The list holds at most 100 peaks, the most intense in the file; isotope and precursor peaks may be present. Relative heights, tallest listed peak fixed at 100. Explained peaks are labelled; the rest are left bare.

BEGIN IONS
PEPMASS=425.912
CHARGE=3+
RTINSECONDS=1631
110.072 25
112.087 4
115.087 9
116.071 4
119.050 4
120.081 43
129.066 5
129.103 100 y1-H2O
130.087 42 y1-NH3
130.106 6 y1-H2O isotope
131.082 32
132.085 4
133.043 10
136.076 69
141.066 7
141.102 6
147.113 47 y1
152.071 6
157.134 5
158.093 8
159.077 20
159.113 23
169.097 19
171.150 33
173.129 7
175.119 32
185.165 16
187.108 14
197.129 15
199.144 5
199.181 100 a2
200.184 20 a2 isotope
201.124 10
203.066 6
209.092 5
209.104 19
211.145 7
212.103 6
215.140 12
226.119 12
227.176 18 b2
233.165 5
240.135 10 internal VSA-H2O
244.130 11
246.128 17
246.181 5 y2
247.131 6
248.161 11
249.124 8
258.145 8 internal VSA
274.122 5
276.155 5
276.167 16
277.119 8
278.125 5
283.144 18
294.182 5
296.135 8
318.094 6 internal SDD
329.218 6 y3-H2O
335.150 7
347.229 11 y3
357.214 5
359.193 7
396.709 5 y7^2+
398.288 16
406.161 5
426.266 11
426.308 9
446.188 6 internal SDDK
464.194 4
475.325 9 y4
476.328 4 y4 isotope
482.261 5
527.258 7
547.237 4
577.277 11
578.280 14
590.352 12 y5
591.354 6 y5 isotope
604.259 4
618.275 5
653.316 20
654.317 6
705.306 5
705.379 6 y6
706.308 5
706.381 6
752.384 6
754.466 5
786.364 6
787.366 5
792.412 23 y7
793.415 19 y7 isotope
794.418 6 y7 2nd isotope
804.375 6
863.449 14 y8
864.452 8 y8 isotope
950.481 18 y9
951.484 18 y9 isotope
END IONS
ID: LIVSASDDKTVK (0.99)
Mods: none
Chemical formula: C55H98N14O20
Calculated monoisotopic mass: 1274.7082 Da
Share of listed intensity explained: 40%
Bond coverage: 10 of 11
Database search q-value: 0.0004
From protein: POC1 centriolar protein homolog A (Poc1a, Q8JZX3)
Position in protein: 159-170
Protein's organism: Mus musculus
Observed mass: 1274.714 Da
Residues the ladder does not order: none

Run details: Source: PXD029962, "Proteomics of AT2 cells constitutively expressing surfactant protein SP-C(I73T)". The sample comes from Mus musculus. Sample details: strain: C57BL/6J; material: isolated lung alveolar type 2 cells; genotype: wild type (WT/CreERT). The proteins were cleaved with trypsin. Spectra from Q Exactive HF, fragmentation method HCD.